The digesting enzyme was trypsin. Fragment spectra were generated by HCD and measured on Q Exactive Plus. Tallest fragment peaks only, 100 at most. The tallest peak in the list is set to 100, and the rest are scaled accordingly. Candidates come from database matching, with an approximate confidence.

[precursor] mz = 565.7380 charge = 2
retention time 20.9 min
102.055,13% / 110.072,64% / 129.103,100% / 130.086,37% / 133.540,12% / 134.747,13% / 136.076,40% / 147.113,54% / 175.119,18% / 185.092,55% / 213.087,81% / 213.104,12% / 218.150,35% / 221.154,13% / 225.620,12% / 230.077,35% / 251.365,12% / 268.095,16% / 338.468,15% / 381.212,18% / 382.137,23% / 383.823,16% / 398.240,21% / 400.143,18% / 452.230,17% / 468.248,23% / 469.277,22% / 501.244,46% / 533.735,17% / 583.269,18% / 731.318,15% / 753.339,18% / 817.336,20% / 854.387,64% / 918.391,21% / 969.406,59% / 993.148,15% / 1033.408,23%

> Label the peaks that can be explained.
y1-H2O = 129.103, b2 = 213.087, y8-CH4SO = 854.387, a2 = 185.092, y1 = 147.113, immonium Y = 136.076, y1-NH3 = 130.086, y2 = 218.150, y9 = 1033.408, y4 = 468.248, y8 = 918.391, y7 = 817.336, y5 = 583.269, y7-CH4SO = 753.339, y3 = 381.212, prec-CH4SO++ = 533.735

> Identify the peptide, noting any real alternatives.
PDTSM[+15.9949]DSYAK - confident